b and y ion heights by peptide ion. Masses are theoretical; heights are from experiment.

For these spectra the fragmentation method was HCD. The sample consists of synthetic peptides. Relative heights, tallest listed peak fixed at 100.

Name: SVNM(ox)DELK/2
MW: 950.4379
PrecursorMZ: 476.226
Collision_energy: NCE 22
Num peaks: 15
147.113 5 y1
187.108 44 b2
260.197 5 y2
301.151 3 b3
383.176 26 y6 2+
389.239 1 y3
432.710 6 y7 2+
448.186 1 b4
504.266 4 y4
563.213 1 b5
651.302 6 y5
692.256 2 b6
765.345 100 y6
805.340 1 b7
864.413 1 y7

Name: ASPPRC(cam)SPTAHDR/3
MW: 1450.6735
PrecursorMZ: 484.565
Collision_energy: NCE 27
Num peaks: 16
159.076 15 b2
175.119 7 y1
290.146 2 y2
348.675 4 y6 2+
427.203 3 b8 2+
427.205 3 y3
498.242 5 y4
550.257 2 y9 2+
598.783 25 y10 2+
599.290 18 y5
639.288 4 b12 2+
647.309 100 y11 2+
690.826 6 y12 2+
696.342 4 y6
756.346 2 b7
954.446 1 b9

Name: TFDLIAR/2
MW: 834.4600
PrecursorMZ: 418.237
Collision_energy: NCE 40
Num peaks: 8
175.119 86 y1
246.156 20 y2
249.123 10 b2
359.240 22 y3
364.150 11 b3
472.324 67 y4
587.351 100 y5
734.420 13 y6

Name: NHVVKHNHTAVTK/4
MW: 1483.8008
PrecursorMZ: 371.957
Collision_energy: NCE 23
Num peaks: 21
147.113 83 y1
248.160 53 y2
252.109 100 b2
260.160 27 y5 2+
303.163 38 y8 3+
322.839 35 b8 3+
347.229 81 y3
351.178 99 b3
356.521 65 b9 3+
358.204 78 b6 2+
380.200 44 b10 3+
411.907 62 y11 3+
418.266 59 y4
446.906 30 b12 3+
450.246 46 b4
454.241 68 y8 2+
457.593 50 y12 3+
483.754 50 b8 2+
519.314 23 y5
569.797 31 b10 2+
619.331 36 b11 2+

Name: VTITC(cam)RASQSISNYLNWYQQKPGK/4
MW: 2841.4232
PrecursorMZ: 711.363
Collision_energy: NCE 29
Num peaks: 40
147.113 14 y1
201.123 80 b2
204.134 13 y2
301.187 100 y3
415.255 3 b4
424.735 7 y7 2+
429.282 21 y4
509.261 6 b9 2+
517.775 15 y8 2+
552.777 6 b10 2+
557.341 13 y5
574.796 18 y9 2+
631.338 11 y10 2+
685.399 23 y6
709.856 3 b13 2+
712.870 8 y11 2+
756.722 3 y19 3+
769.891 10 y12 2+
791.388 15 b14 2+
802.424 5 b7
810.066 13 y20 3+
813.407 29 y13 2+
843.748 45 y21 3+
848.462 50 y7
869.949 7 y14 2+
881.443 65 y22 3+
889.456 8 b8
899.446 3 b23 3+
913.465 13 y15 2+
915.126 37 y23 3+
977.495 5 y16 2+
1017.515 16 b9
1021.010 3 y17 2+
1034.542 26 y8
1104.547 11 b10
1134.580 3 y19 2+
1148.585 37 y9
1261.669 12 y10
1424.732 3 y11
1625.807 4 y13

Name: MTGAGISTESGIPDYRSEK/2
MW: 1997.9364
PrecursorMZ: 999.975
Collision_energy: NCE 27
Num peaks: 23
233.095 8 b2
361.154 5 b4
418.175 11 b5
531.260 12 b6
682.352 56 y5
791.391 6 y14 2+
819.902 14 y15 2+
848.382 5 b9
855.421 10 y16 2+
883.931 14 y17 2+
894.432 100 y7
926.923 6 b18 2+
934.455 10 y18 2+
992.435 5 b11
1007.516 6 y8
1064.537 15 y9
1105.519 13 b12
1151.569 25 y10
1280.612 11 y11
1381.659 21 y12
1468.691 56 y13
1581.776 5 y14
1638.797 8 y15

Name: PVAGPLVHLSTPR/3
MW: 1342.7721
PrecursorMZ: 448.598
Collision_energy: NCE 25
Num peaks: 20
175.119 4 y1
197.128 24 b2
268.166 6 b3
355.701 13 y6 2+
373.219 4 y3
386.229 14 b8 2+
405.235 5 y7 2+
422.240 4 b5
442.771 4 b9 2+
460.251 12 y4
510.303 17 y9 2+
535.324 4 b6
538.814 21 y10 2+
573.336 16 y5
574.333 100 y11 2+
585.338 3 b12 2+
623.867 29 y12 2+
634.392 5 b7
710.394 21 y6
809.463 5 y7

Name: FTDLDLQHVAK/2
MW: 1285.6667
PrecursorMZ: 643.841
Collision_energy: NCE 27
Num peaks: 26
147.113 27 y1
218.150 53 y2
249.123 86 b2
317.218 24 y3
348.214 2 y6 2+
364.150 94 b3
405.727 5 y7 2+
454.277 45 y4
462.269 24 y8 2+
477.234 13 b4
485.735 2 b8 2+
519.783 75 y9 2+
535.269 2 b9 2+
570.306 100 y10 2+
582.336 31 y5
592.261 22 b5
695.420 44 y6
705.345 6 b6
810.447 80 y7
833.404 5 b7
923.531 36 y8
970.463 10 b8
1038.558 100 y9
1069.531 15 b9
1139.605 19 y10
1140.568 18 b10

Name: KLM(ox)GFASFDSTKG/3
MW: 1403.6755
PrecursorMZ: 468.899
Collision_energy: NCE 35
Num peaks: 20
195.114 6 b3 2+
204.134 61 y2
242.186 7 b2
254.124 2 y5 2+
297.159 3 b5 2+
305.182 25 y3
327.658 11 y6 2+
332.678 1 b6 2+
376.194 5 b7 2+
389.222 8 b3
392.214 56 y4
446.243 23 b4
507.241 100 y5
507.242 100 b9 2+
593.312 35 b5
654.309 26 y6
664.349 29 b6
741.341 17 y7
751.381 20 b7
812.378 3 y8

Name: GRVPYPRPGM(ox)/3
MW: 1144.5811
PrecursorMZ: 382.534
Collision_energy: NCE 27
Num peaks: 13
166.053 5 y1
205.629 4 b4 2+
214.130 8 b2
223.075 2 y2
287.144 8 y5 2+
313.198 100 b3
320.127 9 y3
410.251 6 b4
413.738 10 b7 2+
476.229 5 y4
490.775 7 b9 2+
573.281 93 y5
736.345 1 y6

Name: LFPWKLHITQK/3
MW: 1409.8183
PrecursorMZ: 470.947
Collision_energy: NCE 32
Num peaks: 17
147.113 19 y1
261.160 21 b2
275.171 7 y2
313.685 1 y5 2+
358.213 3 b3
370.227 1 y6 2+
376.219 33 y3
434.274 15 y7 2+
489.303 21 y4
518.311 1 b8 2+
527.314 44 y8 2+
575.840 100 y9 2+
626.362 33 y5
649.374 8 y10 2+
739.446 46 y6
867.541 57 y7
1053.620 17 y8

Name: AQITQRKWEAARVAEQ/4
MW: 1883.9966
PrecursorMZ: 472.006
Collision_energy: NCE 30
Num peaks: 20
147.076 48 y1
200.103 100 b2
313.187 8 b3
480.600 10 b12 3+
506.788 9 b8 2+
524.946 8 y13 3+
537.302 30 b14 3+
542.293 10 b5
562.641 37 y14 3+
571.309 43 b9 2+
580.316 99 b15 3+
594.312 55 y10 2+
672.363 4 y11 2+
673.363 5 y6
698.394 3 b6
736.392 9 y12 2+
744.400 11 y7
786.916 23 y13 2+
869.971 5 b15 2+
873.442 5 y8

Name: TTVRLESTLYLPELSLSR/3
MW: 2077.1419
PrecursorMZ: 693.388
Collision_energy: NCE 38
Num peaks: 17
175.119 30 y1
262.151 4 y2
401.227 18 y7 2+
458.272 6 b4
462.267 15 y4
575.351 29 y5
700.399 8 b6
704.394 18 y6
752.406 4 b13 2+
801.446 100 y7
852.464 5 b15 2+
888.479 22 b8
914.531 12 y8
1001.563 37 b9
1077.594 8 y9
1164.626 28 b10
1277.710 6 b11

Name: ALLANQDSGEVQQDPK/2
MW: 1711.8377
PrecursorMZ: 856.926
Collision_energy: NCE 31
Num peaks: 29
147.113 2 y1
185.128 70 b2
244.166 100 y2
298.213 77 b3
359.193 18 y3
369.250 21 b4
483.293 13 b5
487.251 21 y4
611.351 9 b6
615.310 37 y5
615.784 2 y11 2+
672.805 12 y12 2+
708.323 5 y13 2+
714.378 29 y6
726.378 3 b7
764.866 11 y14 2+
813.410 3 b8
843.421 9 y7
900.442 37 y8
987.474 58 y9
999.474 2 b10
1098.543 2 b11
1102.501 87 y10
1226.601 2 b12
1230.560 26 y11
1344.603 50 y12
1415.640 30 y13
1469.687 2 b14
1528.724 4 y14